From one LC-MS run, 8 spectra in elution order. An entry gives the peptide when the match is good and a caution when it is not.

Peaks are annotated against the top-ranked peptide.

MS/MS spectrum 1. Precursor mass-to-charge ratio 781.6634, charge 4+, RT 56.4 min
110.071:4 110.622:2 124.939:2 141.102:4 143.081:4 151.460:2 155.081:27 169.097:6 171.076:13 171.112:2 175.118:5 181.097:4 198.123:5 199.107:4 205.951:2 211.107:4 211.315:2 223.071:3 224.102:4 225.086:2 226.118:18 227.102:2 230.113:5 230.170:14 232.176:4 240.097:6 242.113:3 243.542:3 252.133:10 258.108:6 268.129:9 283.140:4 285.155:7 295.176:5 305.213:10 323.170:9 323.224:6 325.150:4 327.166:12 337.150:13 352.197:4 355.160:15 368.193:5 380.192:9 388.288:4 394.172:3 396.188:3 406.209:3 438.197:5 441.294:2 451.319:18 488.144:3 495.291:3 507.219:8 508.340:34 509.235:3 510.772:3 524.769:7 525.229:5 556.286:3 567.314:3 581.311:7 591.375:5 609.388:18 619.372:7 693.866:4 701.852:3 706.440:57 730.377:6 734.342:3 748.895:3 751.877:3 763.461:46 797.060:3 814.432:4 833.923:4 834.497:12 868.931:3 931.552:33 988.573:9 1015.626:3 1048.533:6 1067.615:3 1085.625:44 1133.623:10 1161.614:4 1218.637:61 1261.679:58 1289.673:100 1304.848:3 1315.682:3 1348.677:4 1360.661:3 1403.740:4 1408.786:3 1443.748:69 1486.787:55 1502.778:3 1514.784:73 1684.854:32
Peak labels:
451.32	y1
508.34	y2
609.39	y3
706.44	y4
763.46	y5
834.50	y6
931.55	y7
988.57	y8
1085.63	y9
1048.53	b8
524.77	b8^2
1161.61	b9
581.31	b9^2
1218.64	b10
1289.67	b11
693.87	b12^2
1443.75	b13
1514.78	b14
1684.85	b16
591.38	y3-18
1067.62	y9-18
1315.68	y27-17^2
833.92	b16-18^2
1133.62	a9
1261.68	a11
1486.79	a14
141.10	int. AP-28
143.08	int. P(ox)G-28
155.08	int. PG
169.10	int. AP
171.08	int. P(ox)G
171.11	int. LG
181.10	int. PT-18
199.11	int. PT
211.11	int. PP(ox)
226.12	int. GAP
230.11	int. TGA
240.10	int. P(ox)GS-18
242.11	int. GAP(ox)
252.13	int. PGP
258.11	int. P(ox)GS
268.13	int. P(ox)GP
283.14	int. GAPG
323.17	int. PGPA
325.15	int. GPP(ox)G
327.17	int. AGPT
355.16	int. PP(ox)GS
380.19	int. PGPAG
396.19	int. PGAP(ox)G
438.20	int. P(ox)GPP(ox)G
509.24	int. PP(ox)GSPG
525.23	int. P(ox)GPP(ox)GS
305.21	tag ion
Peptide candidates:
- (tmtpro)-GDRGETGALGAPGAP(ox)GPP(ox)GSPGPAGPTGK(tmtpro) - 0.60
- (tmtpro)-GDRGETGALGAP(ox)GAPGPP(ox)GSPGPAGPTGK(tmtpro) - 0.10

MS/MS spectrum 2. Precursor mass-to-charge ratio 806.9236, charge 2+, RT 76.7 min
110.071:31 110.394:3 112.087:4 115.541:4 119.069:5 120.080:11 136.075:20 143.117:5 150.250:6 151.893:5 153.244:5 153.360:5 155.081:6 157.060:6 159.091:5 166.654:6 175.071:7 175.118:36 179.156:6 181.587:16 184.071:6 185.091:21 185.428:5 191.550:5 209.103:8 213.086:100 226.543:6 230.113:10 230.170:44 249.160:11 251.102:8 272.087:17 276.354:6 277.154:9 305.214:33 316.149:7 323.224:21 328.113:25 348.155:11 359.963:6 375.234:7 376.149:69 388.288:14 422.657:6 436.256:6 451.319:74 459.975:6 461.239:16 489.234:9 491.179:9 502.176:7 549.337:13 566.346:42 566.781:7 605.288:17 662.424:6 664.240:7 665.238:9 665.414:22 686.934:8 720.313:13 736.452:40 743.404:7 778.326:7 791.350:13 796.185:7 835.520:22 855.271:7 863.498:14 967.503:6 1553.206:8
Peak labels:
451.32	y1
566.35	y2
665.41	y3
736.45	y4
835.52	y5
175.07	b2
502.18	b5
665.24	b6
778.33	b7
157.06	b2-18
272.09	b3-18
328.11	int. DPD
376.15	int. PDY
489.23	int. PDYL
491.18	int. DPDY
136.08	imm(Y)
305.21	tag ion
Peptide candidates:
- SSDPDYLVAVDK(tmtpro) - 0.99
Explained intensity: 40%
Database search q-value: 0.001
Order not fixed by the main ion series: D3-D5

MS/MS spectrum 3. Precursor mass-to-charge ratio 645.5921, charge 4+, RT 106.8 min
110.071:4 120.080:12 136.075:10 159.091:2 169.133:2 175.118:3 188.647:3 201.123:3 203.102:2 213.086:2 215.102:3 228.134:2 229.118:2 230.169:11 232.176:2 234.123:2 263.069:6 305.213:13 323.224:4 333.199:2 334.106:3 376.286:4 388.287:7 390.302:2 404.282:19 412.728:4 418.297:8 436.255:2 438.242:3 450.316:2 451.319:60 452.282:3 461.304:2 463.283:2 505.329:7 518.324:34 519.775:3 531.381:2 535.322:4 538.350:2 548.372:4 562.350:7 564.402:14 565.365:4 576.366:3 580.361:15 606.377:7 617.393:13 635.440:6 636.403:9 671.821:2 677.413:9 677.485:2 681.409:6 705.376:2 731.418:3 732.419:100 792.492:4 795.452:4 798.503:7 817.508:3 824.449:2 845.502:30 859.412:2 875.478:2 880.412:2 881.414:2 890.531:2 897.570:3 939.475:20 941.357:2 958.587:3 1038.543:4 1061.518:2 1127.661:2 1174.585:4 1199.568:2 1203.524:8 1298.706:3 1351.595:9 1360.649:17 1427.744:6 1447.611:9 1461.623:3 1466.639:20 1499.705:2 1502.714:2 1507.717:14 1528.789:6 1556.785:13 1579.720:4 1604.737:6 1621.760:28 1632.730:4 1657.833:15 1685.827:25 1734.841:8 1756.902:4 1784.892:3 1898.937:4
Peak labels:
451.32	y1
580.36	y2
681.41	y3
795.45	y4
1360.65	y9
1507.72	y10
1621.76	y11
1734.84	y12
404.28	b1
518.32	b2
617.39	b3
732.42	b4
845.50	b5
958.59	b6
1427.74	b10
1556.79	b11
1685.83	b12
1784.89	b13
1898.94	b14
562.35	y2-18
671.82	y9-18^2
1604.74	y11-17
859.41	y12-17^2
376.29	a1
817.51	a5
1528.79	a11
1657.83	a12
1756.90	a13
201.12	int. DI-28
215.10	int. VD
228.13	int. IN
229.12	int. DI
120.08	imm(F)
305.21	tag ion
Peptide candidates:
- (tmtpro)-VNVDIINFGEEEVNTEK(tmtpro) and a sodium ion in place of a proton (+21.982 Da), position not fixed by the fragments - 0.90
Taxon: Mus musculus

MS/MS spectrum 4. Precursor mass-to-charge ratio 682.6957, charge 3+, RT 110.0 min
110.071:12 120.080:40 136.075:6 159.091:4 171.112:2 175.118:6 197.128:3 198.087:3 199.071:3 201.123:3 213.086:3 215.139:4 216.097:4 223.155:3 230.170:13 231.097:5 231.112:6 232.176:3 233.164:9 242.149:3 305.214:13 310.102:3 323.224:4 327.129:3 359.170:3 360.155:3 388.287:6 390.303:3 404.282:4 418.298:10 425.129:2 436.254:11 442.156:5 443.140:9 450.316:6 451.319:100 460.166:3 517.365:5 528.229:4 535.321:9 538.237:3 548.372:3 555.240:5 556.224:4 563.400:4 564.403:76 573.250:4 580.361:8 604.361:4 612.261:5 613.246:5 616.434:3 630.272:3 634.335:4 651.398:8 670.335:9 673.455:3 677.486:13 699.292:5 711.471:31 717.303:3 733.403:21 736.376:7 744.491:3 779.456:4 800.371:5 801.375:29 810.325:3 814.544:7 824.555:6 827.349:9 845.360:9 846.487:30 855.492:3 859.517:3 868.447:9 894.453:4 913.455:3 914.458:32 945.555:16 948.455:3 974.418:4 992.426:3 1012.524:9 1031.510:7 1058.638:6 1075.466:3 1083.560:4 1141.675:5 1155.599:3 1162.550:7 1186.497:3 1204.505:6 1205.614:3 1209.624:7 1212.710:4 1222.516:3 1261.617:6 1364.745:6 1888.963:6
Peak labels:
451.32	y1
564.40	y2
711.47	y3
824.56	y4
216.10	b2
460.17	b4
573.25	b5
630.27	b6
717.30	b7
845.36	b8
992.43	b9
1222.52	b11
198.09	b2-18
199.07	b2-17
327.13	b3-18
442.16	b4-18
443.14	b4-17
555.24	b5-18
556.22	b5-17
612.26	b6-18
613.25	b6-17
699.29	b7-18
827.35	b8-18
974.42	b9-18
1075.47	b10-18
1204.51	b11-18
171.11	int. LG
213.09	int. TE-18
231.10	int. TE
120.08	imm(F)
305.21	tag ion
Peptide candidates:
- QSEDLGSQFTEIFIK(tmtpro) - 0.99
Explained intensity: 45%
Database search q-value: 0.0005
Taxon: Mus musculus
Order not fixed by the main ion series: Q1-S2, E3-D4, T10-E11

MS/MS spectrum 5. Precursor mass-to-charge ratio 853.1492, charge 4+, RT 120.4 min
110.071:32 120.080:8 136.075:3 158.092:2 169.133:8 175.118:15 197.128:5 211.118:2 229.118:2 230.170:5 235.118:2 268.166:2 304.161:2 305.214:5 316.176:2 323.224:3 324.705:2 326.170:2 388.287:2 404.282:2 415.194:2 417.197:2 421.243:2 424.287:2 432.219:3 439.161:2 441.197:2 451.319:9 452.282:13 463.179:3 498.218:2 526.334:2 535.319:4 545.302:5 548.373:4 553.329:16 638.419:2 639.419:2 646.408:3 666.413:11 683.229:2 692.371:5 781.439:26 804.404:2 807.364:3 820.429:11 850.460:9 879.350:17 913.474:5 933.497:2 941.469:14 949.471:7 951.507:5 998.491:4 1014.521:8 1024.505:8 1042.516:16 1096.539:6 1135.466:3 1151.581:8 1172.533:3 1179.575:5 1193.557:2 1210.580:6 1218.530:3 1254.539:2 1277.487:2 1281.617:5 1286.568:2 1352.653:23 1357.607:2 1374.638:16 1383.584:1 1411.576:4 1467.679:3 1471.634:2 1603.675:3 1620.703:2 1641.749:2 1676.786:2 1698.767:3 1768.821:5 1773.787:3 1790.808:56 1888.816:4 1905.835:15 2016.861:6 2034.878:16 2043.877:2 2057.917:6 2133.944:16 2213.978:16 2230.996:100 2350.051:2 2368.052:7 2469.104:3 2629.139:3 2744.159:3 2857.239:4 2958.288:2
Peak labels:
175.12	y1
304.16	y2
432.22	y3
545.30	y4
692.37	y5
820.43	y6
949.47	y7
1096.54	y8
1210.58	y9
1281.62	y10
1352.65	y11
1620.70	y13
1790.81	y15
1905.84	y16
2034.88	y17
2133.94	y18
2231.00	y19
2368.05	y20
2469.10	y21
2629.14	y22
2744.16	y23
2857.24	y24
2958.29	y25
452.28	b1
553.33	b2
666.41	b3
781.44	b4
941.47	b5
1042.52	b6
1179.58	b7
1676.79	b12
2057.92	b15
158.09	y1-17
415.19	y3-17
1193.56	y9-17
1603.68	y13-17
1773.79	y15-17
1888.82	y16-17
2016.86	y17-18
2213.98	y19-17
2350.05	y20-18
535.32	b2-18
1024.51	b6-18
1286.57	b20-18^2
424.29	a1
638.42	a3
913.47	a5
1014.52	a6
1151.58	a7
169.13	int. PV-28
197.13	int. PV
229.12	int. LD
235.12	int. HP
326.17	int. PVE
439.16	int. GIMD(na)
441.20	int. PVED
498.22	int. PVEDG
110.07	imm(H)
120.08	imm(F)
305.21	tag ion
Peptide candidates:
- (tmtpro)-FTLDC(cam)THPVEDGIMDAANFEQFLQER and a sodium ion in place of a proton (+21.982 Da), position not fixed by the fragments - 0.90
Taxon: Mus musculus

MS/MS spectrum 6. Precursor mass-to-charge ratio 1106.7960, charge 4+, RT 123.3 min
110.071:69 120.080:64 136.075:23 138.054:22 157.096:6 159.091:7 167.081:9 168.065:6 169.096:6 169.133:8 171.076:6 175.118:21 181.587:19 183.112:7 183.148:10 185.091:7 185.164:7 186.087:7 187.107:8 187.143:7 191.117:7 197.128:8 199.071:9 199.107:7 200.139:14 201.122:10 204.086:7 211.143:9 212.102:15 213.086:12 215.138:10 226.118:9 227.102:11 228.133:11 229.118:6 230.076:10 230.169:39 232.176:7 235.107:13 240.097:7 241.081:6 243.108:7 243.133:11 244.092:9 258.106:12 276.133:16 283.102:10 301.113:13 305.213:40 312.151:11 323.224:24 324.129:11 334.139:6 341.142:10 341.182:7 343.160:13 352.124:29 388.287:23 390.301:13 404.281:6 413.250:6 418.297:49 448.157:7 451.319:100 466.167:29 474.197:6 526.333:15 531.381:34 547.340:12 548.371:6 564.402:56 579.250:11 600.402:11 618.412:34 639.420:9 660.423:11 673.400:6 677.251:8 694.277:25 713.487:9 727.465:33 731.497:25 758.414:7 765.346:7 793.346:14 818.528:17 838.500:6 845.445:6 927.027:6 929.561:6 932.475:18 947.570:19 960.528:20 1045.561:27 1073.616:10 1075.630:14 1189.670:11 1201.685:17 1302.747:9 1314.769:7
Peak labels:
451.32	y1
564.40	y2
727.47	y3
418.30	b1
531.38	b2
618.41	b3
731.50	b4
818.53	b5
947.57	b6
1075.63	b7
1189.67	b8
1302.75	b9
838.50	y4-17
600.40	b3-18
713.49	b4-18
929.56	b6-18
390.30	a1
228.13	int. GGL
230.08	int. N(deam)GG
334.14	int. DFA
343.16	int. N(deam)GGL
110.07	imm(H)
120.08	imm(F)
136.08	imm(Y)
305.21	tag ion
Peptide candidates:
- (tmtpro)-LISLSEQNLVDC(cam)SHAQGNQGC(cam)N(deam)GGLMDFAFQYIK(tmtpro) - 0.65
- (tmtpro)-LISLSEQNLVDC(cam)SHAQGN(deam)QGC(cam)NGGLMDFAFQYIK(tmtpro) - 0.15

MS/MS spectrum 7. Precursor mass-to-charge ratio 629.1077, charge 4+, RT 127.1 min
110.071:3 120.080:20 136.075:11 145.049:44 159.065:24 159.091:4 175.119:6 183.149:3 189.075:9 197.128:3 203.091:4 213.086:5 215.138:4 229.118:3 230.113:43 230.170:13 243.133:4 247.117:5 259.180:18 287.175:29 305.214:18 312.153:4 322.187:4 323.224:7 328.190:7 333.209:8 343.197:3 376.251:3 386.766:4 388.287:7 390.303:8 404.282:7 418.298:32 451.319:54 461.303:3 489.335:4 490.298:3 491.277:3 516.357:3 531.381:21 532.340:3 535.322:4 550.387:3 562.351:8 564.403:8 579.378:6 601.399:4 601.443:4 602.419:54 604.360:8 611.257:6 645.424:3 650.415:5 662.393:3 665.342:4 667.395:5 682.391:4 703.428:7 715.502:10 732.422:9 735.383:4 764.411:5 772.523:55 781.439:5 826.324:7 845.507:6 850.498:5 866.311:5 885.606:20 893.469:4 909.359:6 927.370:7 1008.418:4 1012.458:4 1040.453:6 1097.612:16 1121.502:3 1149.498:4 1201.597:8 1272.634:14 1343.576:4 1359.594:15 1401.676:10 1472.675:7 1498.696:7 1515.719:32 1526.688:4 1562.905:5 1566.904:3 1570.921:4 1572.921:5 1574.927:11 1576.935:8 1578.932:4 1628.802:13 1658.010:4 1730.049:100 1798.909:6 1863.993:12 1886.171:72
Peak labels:
451.32	y1
579.38	y2
650.42	y3
1201.60	y8
1272.63	y9
1401.68	y10
1515.72	y11
1628.80	y12
1798.91	y14
418.30	b1
531.38	b2
602.42	b3
715.50	b4
772.52	b5
885.61	b6
1863.99	b15
562.35	y2-17
1498.70	y11-17
390.30	a1
305.21	tag ion
Peptide candidates:
- (tmtpro)-ILAIGLINEALDEGDAQK(tmtpro) with a sodium ion in place of a proton (+21.982 Da) (unlocalised) - 0.90
Taxon: Mus musculus

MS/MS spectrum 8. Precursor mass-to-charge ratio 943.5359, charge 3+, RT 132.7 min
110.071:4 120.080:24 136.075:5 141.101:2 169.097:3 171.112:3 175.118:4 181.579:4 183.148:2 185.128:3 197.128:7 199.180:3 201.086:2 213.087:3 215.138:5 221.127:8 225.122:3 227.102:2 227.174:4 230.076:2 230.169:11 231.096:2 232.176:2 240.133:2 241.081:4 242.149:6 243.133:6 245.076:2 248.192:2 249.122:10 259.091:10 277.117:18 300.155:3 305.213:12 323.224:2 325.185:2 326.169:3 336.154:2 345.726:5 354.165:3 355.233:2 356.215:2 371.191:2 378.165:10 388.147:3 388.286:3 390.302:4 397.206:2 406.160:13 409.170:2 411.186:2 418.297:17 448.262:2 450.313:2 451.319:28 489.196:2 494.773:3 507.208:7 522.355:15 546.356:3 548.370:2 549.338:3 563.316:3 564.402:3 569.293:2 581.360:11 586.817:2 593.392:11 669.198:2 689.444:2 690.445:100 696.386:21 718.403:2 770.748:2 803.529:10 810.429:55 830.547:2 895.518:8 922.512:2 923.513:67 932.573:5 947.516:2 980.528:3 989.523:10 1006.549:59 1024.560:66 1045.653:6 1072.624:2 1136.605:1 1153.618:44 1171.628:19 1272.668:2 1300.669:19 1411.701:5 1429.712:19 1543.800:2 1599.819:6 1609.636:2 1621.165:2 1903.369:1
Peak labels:
451.32	y1
522.36	y2
593.39	y3
690.45	y4
345.73	y4^2
803.53	y5
932.57	y6
1045.65	y7
418.30	b1
581.36	b2
696.39	b3
810.43	b4
923.51	b5
1024.56	b6
1171.63	b7
1300.67	b8
1429.71	b9
1599.82	b11
1006.55	b6-18
1153.62	b7-18
1411.70	b9-18
390.30	a1
895.52	a5
1272.67	a8
141.10	int. PA-28
169.10	int. PA
171.11	int. LG
185.13	int. AL
197.13	int. IT-18
199.18	int. LL-28
215.14	int. IT
221.13	int. TF-28
225.12	int. EL-18
227.17	int. LL
230.08	int. N(deam)N
231.10	int. EE-28
240.13	int. PAA
241.08	int. EE-18
242.15	int. LGA
243.13	int. EL
249.12	int. TF
259.09	int. EE
277.12	int. FE
300.16	int. ELG
355.23	int. LGAL
356.22	int. LLE
371.19	int. ELGA
378.17	int. TFE
388.15	int. FEE-18
406.16	int. FEE
507.21	int. TFEE
120.08	imm(F)
136.08	imm(Y)
305.21	tag ion
Peptide candidates:
- (tmtpro)-LYN(deam)NITFEELGALLEIPAAK(tmtpro) - 0.98
Explained intensity: 87%
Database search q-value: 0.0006
Taxon: Mus musculus
Order not fixed by the main ion series: L10-G11, A12-L13

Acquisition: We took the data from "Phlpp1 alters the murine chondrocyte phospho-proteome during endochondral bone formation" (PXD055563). The sample is from Mus musculus. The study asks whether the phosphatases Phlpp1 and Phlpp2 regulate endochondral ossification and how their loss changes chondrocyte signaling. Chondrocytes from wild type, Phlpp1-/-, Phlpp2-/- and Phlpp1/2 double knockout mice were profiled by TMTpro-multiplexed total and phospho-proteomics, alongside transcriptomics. Conditions of this sample: material: chondrocytes; extract: total protein (unenriched); fraction: 11. enzyme=trypsin. Measurements were performed with Orbitrap Fusion Lumos as the instrument.